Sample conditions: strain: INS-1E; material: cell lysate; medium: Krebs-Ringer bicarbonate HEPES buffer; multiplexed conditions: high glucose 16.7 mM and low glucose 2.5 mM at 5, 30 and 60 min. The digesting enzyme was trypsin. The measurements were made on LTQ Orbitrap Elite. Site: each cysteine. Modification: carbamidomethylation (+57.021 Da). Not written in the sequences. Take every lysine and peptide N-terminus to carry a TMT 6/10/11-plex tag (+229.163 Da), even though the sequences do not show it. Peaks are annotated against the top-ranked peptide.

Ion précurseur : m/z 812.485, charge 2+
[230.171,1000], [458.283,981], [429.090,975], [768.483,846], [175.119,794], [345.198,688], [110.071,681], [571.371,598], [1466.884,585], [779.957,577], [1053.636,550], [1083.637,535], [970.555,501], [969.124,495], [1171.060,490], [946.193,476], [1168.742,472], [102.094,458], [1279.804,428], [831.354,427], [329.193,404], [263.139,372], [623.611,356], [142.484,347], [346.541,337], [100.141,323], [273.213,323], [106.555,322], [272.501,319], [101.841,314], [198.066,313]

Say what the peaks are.
y1 = 175.119, cleaved tag = 230.171, y3 = 329.193, b1 = 345.198, b2 = 458.283, b3 = 571.371, y7 = 768.483, b7 = 970.555, b8 = 1083.637, y12 = 1279.804

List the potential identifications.
DLIGIDNLVIPGR (confidence 99%)

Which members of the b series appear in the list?
b1, b2, b3, b7 and b8.